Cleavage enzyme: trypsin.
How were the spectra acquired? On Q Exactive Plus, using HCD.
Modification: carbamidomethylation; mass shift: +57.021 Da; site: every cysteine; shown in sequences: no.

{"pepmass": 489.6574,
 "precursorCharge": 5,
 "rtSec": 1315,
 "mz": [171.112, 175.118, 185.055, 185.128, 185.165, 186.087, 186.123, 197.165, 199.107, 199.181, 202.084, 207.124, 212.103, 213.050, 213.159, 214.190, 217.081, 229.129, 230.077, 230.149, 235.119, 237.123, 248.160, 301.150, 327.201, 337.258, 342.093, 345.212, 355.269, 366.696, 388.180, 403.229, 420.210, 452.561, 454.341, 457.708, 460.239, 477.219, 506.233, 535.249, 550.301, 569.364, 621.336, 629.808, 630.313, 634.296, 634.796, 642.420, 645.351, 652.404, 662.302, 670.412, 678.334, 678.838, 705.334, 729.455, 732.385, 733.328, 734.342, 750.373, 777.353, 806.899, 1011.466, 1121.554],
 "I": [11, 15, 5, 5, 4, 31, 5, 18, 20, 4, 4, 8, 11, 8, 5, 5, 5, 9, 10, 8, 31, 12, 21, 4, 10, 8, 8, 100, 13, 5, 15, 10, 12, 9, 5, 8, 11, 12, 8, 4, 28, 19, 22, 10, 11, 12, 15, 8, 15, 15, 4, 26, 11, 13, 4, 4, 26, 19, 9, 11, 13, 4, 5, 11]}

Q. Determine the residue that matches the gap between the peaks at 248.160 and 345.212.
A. The gap is 97.052, which matches proline (P), residue mass 97.053.

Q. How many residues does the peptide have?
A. The peptide is 25 residues long.

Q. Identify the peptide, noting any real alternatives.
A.
1. KIIVDTYGGAAPHGGGAFSGKDPTK (99%)

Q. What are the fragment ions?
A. 171.112 is internal PT-CO; 185.165 is internal IV-CO; 186.087 is internal GGA; 186.123 is internal GK; 199.107 is internal PT; 207.124 is internal PH-CO; 213.159 is internal IV; 214.190 is a2; 217.081 is internal DT; 230.149 is y2-H2O; 235.119 is internal PH; 248.160 is y2; 301.150 is internal GKD; 327.201 is y3-H2O; 337.258 is b3-H2O; 345.212 is y3; 355.269 is b3; 366.696 is y7 2+; 388.180 is internal SGKD; 420.210 is y13 3+; 452.561 is y14 3+; 454.341 is b4; 460.239 is y4; 477.219 is internal PHGGGA; 569.364 is b5; 629.808 is y13 2+; 630.313 is y13 2+ iso1; 642.420 is a6; 645.351 is y6; 652.404 is b6-H2O; 670.412 is b6; 678.334 is y14 2+; 678.838 is y14 2+ iso1; 732.385 is y7; 1121.554 is y12

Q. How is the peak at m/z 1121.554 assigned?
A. The ion y12 gives the peak at m/z 1121.554; it corresponds to the last 12 residues (GGGAFSGKDPTK), charge 1+.

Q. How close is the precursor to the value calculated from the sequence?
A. Taking 489.6572 as the calculated m/z, the error equals +0.4 ppm.